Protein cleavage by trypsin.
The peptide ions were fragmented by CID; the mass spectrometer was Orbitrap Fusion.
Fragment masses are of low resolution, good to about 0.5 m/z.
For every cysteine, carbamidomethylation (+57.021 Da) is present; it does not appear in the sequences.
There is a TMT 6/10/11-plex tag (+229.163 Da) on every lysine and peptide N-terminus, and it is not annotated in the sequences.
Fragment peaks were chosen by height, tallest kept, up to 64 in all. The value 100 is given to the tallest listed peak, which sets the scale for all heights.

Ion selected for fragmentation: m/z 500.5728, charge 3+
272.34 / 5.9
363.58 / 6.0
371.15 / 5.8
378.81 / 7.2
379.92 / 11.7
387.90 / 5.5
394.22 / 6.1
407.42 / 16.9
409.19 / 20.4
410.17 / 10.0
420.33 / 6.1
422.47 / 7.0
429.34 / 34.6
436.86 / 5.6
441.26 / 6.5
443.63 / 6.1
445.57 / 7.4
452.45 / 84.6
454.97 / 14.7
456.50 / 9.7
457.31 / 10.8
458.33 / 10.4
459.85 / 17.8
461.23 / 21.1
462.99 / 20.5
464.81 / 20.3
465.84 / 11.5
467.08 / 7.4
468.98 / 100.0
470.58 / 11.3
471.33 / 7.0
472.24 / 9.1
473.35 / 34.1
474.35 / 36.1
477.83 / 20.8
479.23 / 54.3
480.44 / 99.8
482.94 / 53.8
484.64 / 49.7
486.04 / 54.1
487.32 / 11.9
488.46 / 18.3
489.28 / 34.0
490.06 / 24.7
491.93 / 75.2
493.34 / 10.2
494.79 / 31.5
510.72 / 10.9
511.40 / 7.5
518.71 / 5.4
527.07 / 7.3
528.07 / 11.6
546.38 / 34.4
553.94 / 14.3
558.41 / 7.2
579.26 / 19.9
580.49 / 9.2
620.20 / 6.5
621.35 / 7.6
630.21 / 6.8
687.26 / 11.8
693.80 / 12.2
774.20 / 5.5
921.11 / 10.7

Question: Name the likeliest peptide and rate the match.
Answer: QAEESM[+15.9949]VASM[+15.9949]R (confident, 99%)

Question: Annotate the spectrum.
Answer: {"y3": 409.19, "y4": 480.44, "y5": 579.26, "y7++": 407.42, "b2": 429.34, "b3": 558.41, "b4": 687.26, "b5++": 387.90, "b6++": 461.23, "b7++": 510.72, "b8++": 546.38, "b5-H2O++": 378.81, "b6-H2O++": 452.45, "precursor-H2O+++": 494.79}

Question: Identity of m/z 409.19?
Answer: The ion at m/z 409.19 is y3, corresponding to the last 3 residues (SMR), charge 1+.

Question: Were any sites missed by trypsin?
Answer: Zero missed sites.

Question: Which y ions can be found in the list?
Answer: y3, y4, y5 and y7.